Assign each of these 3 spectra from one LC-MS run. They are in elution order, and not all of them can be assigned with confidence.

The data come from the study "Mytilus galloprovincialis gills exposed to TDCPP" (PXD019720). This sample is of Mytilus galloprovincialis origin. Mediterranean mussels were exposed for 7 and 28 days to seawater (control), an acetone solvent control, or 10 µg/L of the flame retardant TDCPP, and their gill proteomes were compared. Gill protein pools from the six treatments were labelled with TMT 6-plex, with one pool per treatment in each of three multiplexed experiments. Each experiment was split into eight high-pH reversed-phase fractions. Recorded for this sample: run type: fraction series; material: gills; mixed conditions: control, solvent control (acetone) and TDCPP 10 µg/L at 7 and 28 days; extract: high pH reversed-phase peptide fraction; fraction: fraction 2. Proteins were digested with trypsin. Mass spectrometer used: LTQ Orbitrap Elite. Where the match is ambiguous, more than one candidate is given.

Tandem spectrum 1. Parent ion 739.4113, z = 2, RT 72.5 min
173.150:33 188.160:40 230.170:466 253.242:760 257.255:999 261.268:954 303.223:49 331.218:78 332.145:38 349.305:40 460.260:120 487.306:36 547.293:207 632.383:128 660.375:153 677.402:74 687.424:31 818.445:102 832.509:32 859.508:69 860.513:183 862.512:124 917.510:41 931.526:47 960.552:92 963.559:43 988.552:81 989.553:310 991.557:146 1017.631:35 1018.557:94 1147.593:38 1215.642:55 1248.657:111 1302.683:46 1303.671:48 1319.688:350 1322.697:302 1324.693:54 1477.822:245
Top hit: (tmt)-TESIK(tmt)EPES (probable)
Precursor error: +0.2 ppm
Cleavages seen: 6 of 8
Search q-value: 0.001
Residues whose order the peaks leave open: P7-S9
Peak identities:
m/z 230.17: whole tag
m/z 303.22: a1
m/z 331.22: b1
m/z 332.15: y3
m/z 460.26: b2
m/z 547.29: b3
m/z 632.38: a4
m/z 660.38: b4
m/z 818.45: y5
m/z 931.53: y6
m/z 1017.63: b5
m/z 1018.56: y7
m/z 1147.59: y8
m/z 1477.82: prec

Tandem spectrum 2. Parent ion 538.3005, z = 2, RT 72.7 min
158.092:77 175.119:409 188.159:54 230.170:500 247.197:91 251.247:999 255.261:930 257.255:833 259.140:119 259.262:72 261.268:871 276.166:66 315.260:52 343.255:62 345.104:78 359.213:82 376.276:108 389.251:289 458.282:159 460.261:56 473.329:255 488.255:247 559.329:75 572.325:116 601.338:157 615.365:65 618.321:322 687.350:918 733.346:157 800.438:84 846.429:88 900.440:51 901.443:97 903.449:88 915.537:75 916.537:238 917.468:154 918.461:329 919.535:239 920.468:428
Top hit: (tmt)-LDNDITR (probable)
Precursor error: -0.7 ppm
Cleavages seen: 6 of 6
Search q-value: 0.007
Residues whose order the peaks leave open: none
Peak identities:
m/z 158.09: y1-NH3
m/z 175.12: y1
m/z 230.17: whole tag
m/z 259.14: y2-NH3
m/z 276.17: y2
m/z 315.26: a1
m/z 343.26: b1
m/z 345.10: internal DND
m/z 389.25: y3
m/z 458.28: b2
m/z 572.33: b3
m/z 618.32: y5
m/z 687.35: b4
m/z 733.35: y6
m/z 800.44: b5

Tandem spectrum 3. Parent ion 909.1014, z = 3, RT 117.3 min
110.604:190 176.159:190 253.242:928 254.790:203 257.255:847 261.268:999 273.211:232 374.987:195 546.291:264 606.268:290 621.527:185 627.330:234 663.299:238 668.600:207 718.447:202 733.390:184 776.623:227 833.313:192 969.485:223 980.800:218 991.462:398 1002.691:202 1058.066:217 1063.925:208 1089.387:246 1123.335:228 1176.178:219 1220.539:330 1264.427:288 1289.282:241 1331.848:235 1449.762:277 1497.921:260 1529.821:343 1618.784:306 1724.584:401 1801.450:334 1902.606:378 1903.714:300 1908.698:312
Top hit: (tmt)-AMNSQTENDIENAK(tmt)DEMGNR (possible)
Peak identities:
m/z 273.21: a1
m/z 546.29: b3
m/z 606.27: y5
m/z 991.46: b7
m/z 1220.54: b9